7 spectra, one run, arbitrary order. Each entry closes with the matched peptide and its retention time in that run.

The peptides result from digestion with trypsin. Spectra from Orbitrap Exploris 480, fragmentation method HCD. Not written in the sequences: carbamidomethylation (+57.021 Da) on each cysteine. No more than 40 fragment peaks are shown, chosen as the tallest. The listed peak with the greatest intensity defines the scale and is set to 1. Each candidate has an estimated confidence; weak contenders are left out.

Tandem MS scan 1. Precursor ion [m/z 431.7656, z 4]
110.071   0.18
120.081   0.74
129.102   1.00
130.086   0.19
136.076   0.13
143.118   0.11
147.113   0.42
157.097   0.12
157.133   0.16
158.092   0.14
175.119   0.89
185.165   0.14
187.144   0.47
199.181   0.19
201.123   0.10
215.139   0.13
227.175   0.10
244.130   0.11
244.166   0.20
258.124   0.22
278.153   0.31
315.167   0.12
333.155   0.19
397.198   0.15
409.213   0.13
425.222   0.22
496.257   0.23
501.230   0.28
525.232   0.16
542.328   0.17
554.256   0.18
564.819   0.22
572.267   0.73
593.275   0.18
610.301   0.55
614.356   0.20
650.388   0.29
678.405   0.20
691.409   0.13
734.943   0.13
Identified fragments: 147.113 y1, 244.166 y2, 564.819 y9^2+, 614.356 y10^2+, 678.405 y11^2+, 734.943 y12^2+, 542.328 y14^3+, 157.097 b2, 130.086 y1-NH3, 129.102 a2, 110.071 H immonium, 120.081 F immonium, 136.076 Y immonium
Assignment: VGVIKVHLYRPFAPK
Match confidence: 99%
Likely also present: KDAEGALNAFMK, charge 3, m/z 432.22; its peaks: 244.130 b2, 278.153 y2, 315.167 b3, 425.222 y3, 496.257 y4, 501.230 b5, 572.267 b6, 610.301 y5
Elution time: 54.6 minutes

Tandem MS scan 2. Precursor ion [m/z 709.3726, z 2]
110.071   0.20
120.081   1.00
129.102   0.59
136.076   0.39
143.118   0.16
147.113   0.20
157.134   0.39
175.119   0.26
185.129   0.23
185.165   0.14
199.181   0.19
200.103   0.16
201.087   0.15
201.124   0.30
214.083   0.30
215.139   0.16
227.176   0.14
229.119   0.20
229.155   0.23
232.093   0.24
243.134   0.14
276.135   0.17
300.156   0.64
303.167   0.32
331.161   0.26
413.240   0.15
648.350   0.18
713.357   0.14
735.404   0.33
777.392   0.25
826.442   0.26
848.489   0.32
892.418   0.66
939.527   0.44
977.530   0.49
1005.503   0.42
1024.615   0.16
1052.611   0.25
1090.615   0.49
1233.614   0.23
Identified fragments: 175.119 y1, 648.350 y6, 777.392 y7, 892.418 y8, 1005.503 y9, 1233.614 y11, 185.129 b2, 300.156 b3, 413.240 b4, 157.134 a2
Assignment: AIDLIDEAASMIR
Match confidence: 99%
Elution time: 73.7 minutes

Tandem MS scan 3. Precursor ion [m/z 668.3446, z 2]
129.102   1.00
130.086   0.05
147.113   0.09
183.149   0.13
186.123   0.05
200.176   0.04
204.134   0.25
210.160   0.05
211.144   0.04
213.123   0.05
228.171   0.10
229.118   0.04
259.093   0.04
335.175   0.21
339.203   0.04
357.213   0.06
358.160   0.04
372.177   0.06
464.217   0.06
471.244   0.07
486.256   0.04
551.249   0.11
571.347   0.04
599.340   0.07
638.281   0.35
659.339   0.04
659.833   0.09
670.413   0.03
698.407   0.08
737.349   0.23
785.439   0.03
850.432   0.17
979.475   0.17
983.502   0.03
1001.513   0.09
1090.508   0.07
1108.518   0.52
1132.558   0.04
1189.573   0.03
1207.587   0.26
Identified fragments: 147.113 y1, 204.134 y2, 335.175 y3, 464.217 y4, 551.249 y5, 638.281 y6, 737.349 y7, 850.432 y8, 979.475 y9, 1108.518 y10, 1207.587 y11, 228.171 b2, 357.213 b3, 486.256 b4, 599.340 b5, 698.407 b6, 785.439 b7, 1001.513 b9, 1132.558 b10, 1189.573 b11, 129.102 y1-H2O, 130.086 y1-NH3, 186.123 y2-H2O, 1090.508 y10-H2O, 210.160 b2-H2O, 211.144 b2-NH3, 339.203 b3-H2O, 983.502 b9-H2O, 200.176 a2, 571.347 a5, 670.413 a6, 659.339 parent-H2O^2+, 659.833 parent-NH3^2+, 229.118 VE internal, 259.093 EE internal, 358.160 VEE internal, 372.177 EEL internal, 471.244 VEEL internal
Assignment: KVEELVSSEMGK
Match confidence: 99%
Elution time: 46.6 minutes

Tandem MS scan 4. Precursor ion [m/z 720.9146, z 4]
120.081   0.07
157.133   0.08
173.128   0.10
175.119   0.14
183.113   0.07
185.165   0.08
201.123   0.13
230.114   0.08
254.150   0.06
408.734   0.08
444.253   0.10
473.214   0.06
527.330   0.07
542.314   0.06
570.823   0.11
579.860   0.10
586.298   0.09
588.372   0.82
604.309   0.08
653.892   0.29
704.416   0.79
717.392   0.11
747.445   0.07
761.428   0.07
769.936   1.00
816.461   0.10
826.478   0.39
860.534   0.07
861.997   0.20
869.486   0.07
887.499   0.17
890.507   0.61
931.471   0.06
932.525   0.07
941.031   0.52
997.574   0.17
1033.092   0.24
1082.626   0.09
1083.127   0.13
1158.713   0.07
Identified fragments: 175.119 y1, 527.330 y5, 588.372 y11^2+, 653.892 y12^2+, 704.416 y13^2+, 769.936 y14^2+, 826.478 y15^2+, 861.997 y16^2+, 890.507 y17^2+, 941.031 y18^2+, 997.574 y19^2+, 1033.092 y20^2+, 1082.626 y21^2+, 201.123 b2, 604.309 b7, 717.392 b8, 816.461 b9, 887.499 b10, 1158.713 y11-NH3, 579.860 y11-NH3^2+, 761.428 y14-NH3^2+, 932.525 y18-NH3^2+, 183.113 b2-H2O, 254.150 b3-H2O, 586.298 b7-H2O, 869.486 b10-H2O, 173.128 a2, 230.114 TGA internal, 120.081 F immonium, 1083.127 y21^2+ iso1
Assignment: LSAGAGFLVAITGAIMTMPGLPKRPAALR
Match confidence: 99%
Elution time: 77.9 minutes

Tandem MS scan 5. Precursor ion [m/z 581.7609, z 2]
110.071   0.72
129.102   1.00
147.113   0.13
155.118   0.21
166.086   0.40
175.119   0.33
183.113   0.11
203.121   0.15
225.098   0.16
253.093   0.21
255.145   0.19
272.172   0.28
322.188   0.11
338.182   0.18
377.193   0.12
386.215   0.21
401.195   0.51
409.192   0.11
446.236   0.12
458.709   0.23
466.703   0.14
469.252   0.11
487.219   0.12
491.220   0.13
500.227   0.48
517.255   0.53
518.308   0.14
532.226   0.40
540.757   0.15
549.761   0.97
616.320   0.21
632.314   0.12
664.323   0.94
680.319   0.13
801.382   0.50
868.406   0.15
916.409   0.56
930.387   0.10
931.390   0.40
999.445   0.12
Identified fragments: 175.119 y1, 272.172 y2, 386.215 y3, 517.255 y4, 664.323 y5, 801.382 y6, 401.195 y6^2+, 916.409 y7, 458.709 y7^2+, 532.226 y8^2+, 255.145 y2-NH3, 500.227 y4-NH3, 999.445 y8-CH4SO, 183.113 b2-CH4SO, 549.761 parent-CH4SO^2+, 225.098 DH-CO internal, 253.093 DH internal, 110.071 H immonium
Assignment: VM[+15.9949]DHFMNPR
Match confidence: 99%
Elution time: 41.2 minutes

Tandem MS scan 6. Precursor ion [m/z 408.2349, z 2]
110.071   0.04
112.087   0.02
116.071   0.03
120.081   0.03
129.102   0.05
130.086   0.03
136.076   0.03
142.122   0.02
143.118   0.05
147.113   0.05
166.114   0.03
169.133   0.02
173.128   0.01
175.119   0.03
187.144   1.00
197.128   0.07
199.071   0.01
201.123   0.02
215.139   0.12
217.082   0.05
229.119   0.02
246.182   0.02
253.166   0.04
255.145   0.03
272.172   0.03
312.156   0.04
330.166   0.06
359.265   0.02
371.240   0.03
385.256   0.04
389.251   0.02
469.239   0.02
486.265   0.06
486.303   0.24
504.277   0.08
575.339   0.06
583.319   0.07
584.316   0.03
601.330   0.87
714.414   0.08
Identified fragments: 116.071 y1, 272.172 y2, 385.256 y3, 486.303 y4, 601.330 y5, 714.414 y6, 215.139 b2, 330.166 b3, 255.145 y2-NH3, 583.319 y5-H2O, 197.128 b2-H2O, 312.156 b3-H2O, 187.144 a2, 199.071 DT-H2O internal, 201.123 LD-CO internal, 217.082 DT internal, 229.119 LD internal, 371.240 TLR internal, 486.265 DTLR internal, 112.087 R-NH3 immonium
Assignment: TLDTLRP
Match confidence: 99%
Elution time: 48.7 minutes

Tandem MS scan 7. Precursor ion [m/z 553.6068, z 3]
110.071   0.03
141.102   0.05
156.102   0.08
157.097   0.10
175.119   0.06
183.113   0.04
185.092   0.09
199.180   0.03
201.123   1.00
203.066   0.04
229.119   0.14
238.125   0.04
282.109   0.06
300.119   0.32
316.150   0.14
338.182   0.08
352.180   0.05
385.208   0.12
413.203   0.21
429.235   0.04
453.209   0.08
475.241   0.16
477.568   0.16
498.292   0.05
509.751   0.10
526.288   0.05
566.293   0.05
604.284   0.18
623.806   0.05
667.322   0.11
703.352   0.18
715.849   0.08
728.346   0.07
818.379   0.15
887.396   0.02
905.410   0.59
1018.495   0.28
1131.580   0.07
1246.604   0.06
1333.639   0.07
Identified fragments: 175.119 y1, 338.182 y2, 475.241 y3, 238.125 y3^2+, 604.284 y4, 703.352 y5, 352.180 y5^2+, 818.379 y6, 905.410 y7, 453.209 y7^2+, 1018.495 y8, 509.751 y8^2+, 1131.580 y9, 566.293 y9^2+, 1246.604 y10, 623.806 y10^2+, 1333.639 y11, 667.322 y11^2+, 715.849 y12^2+, 477.568 y12^3+, 229.119 b2, 413.203 b4, 887.396 y7-H2O, 201.123 a2, 385.208 a4, 157.097 PS-CO internal, 185.092 PS internal, 203.066 SD internal, 282.109 PSD-H2O internal, 300.119 PSD internal, 316.150 SDL internal, 429.235 SDLL internal, 526.288 PSDLL internal, 110.071 H immonium
Assignment: DIPSDLLSDVEHYR
Match confidence: 99%
Elution time: 69.5 minutes